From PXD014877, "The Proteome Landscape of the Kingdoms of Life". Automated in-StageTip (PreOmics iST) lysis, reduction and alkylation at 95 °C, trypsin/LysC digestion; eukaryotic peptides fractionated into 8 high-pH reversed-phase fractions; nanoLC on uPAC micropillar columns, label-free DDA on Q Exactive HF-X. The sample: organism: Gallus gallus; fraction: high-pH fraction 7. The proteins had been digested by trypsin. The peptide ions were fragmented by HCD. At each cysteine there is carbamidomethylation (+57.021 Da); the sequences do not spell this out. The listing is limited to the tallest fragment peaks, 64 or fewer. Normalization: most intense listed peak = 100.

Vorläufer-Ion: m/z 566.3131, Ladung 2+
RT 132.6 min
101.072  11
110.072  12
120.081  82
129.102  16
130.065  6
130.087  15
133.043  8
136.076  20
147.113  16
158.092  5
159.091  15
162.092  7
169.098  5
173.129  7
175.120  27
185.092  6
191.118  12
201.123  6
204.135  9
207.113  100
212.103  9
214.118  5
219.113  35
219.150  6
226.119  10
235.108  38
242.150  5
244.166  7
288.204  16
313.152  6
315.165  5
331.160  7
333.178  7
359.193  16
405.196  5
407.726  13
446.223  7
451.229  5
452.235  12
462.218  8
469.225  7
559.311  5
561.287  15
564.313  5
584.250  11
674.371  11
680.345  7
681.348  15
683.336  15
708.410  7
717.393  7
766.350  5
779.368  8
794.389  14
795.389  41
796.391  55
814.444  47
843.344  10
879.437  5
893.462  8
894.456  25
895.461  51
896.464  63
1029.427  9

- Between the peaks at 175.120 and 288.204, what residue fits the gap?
  The match is leucine or isoleucine (L/I): gap 113.084, residue mass 113.084.

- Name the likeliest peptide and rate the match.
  {"FAVPNVTDLR": "very strong"}

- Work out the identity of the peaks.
  120.081 -> immonium F, 814.444 -> y7, 219.113 -> b2, 175.120 -> y1, 288.204 -> y2, 407.726 -> y7++, 191.118 -> a2, 717.393 -> y6, 158.092 -> y1-NH3, 315.165 -> internal NVT

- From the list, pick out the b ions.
  b2.